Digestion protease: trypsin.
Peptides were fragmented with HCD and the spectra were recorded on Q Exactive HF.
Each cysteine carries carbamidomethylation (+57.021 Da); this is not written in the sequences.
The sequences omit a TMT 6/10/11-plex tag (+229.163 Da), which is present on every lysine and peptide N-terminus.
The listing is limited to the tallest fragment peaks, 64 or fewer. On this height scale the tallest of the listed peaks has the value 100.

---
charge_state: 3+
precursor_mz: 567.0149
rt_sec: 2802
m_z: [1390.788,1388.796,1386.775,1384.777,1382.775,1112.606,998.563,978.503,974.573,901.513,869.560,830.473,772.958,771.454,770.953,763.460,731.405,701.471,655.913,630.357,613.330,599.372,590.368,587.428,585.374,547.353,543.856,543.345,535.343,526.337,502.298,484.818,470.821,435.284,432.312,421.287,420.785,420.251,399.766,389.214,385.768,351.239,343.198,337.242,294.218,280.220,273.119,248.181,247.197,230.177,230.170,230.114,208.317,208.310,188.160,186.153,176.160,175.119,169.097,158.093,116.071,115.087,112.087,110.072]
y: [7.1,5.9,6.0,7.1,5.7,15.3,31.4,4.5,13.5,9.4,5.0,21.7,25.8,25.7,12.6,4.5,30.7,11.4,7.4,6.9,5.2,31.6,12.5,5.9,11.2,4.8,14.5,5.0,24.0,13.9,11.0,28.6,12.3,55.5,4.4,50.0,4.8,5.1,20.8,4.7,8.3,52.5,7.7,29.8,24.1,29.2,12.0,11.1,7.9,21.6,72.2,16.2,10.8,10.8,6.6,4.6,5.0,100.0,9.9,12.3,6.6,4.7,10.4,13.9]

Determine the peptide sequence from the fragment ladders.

The precursor appears at m/z 567.0149 with charge 3+; its neutral mass is 1698.023 Da.

y series | from C-terminus | start H2O + H+ (19.018):
y1 175.119: +156.101 = R
y3 389.214: +214.095 = a gap that could be D + V
y4 502.298: +113.084 = L/I
y5 630.357: +128.059 = Q
y6 731.405: +101.048 = T
y7 830.473: +99.068 = V
y8 901.513: +71.040 = A
y9 998.563: +97.050 = P
y10 1112.606: +114.043 = N
From the last y ion up to MH+: 586.42 = K(+229.16) with the terminal +229.16

b ladder as read from the N-terminus, with a proton (1.007) as the base:
b1 587.428: +586.421 = K(+229.16) with the terminal +229.16
b2 701.471: +114.043 = N
b4 869.560: +168.089 = a gap that could be A + P

Partial sequence: KNPAVTQL[gap 214.095]R. I and L are not distinguished.

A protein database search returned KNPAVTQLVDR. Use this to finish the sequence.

Gap 214.095 -> VD (214.095)
Whole peptide: calculated 1698.019 Da, measured 1698.023.

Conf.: near certain, 99%
Ion assignments:
112.087	Imm-R-NH3
158.093	y1-NH3+
169.097	int. PA
175.119	y1+
230.114	int. TQ
230.170	tag ion
273.119	y2-NH3+
294.218	b1++
343.198	int. TQL
351.239	b2++
389.214	y3+
399.766	b3++
435.284	b4++
484.818	b5++
502.298	y4+
526.337	b6-H2O++
535.343	b6++
587.428	b1+
590.368	b7-H2O++
599.372	b7++
613.330	y5-NH3+
630.357	y5+
655.913	b8++
701.471	b2+
731.405	y6+
830.473	y7+
869.560	b4+
901.513	y8+
998.563	y9+
1112.606	y10+